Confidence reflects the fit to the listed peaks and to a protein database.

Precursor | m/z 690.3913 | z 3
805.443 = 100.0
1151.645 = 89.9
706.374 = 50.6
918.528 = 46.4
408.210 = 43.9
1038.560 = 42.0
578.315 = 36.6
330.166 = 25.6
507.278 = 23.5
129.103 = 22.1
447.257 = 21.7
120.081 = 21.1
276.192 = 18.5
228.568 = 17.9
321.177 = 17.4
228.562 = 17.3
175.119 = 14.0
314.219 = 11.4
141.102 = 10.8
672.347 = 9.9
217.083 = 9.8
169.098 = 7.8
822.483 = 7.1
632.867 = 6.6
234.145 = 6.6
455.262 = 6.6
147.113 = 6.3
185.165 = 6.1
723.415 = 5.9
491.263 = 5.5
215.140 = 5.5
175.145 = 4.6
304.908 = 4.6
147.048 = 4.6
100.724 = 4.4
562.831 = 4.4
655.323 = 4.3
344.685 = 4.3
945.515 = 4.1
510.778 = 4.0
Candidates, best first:
1. KK(+57.02)PAGPSVSELIVQAVSSSK, 0.55
2. (+57.02)-KKPAGPSVSELIVQAVSSSK, 0.10
3. K(+57.02)KPAGPSVSELIVQAVSSSK, 0.05
The fragments leave the site open.
Observed mass: 2068.152 Da
Interpreted peaks (best match): [(129.10, "y1-H2O"), (141.10, "internal PA-CO"), (147.11, "y1"), (169.10, "internal PA"), (217.08, "internal SE"), (234.15, "y2"), (314.22, "b2"), (321.18, "y3"), (330.17, "internal SEL"), (344.69, "y7-H2O++"), (408.21, "y4"), (455.26, "b9++"), (507.28, "y5"), (510.78, "b10-H2O++"), (578.32, "y6"), (632.87, "b12++"), (706.37, "y7"), (723.42, "b7"), (805.44, "y8"), (822.48, "b8"), (918.53, "y9"), (1038.56, "b10"), (1151.65, "b11")]

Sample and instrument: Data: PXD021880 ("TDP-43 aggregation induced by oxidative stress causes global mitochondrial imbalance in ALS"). Sample species: Mus musculus. The proteins had been digested by trypsin. Acquisition instrument: Q Exactive HF. Fragment m/z values are singly charged equivalents where a charge could be assigned, and as recorded otherwise.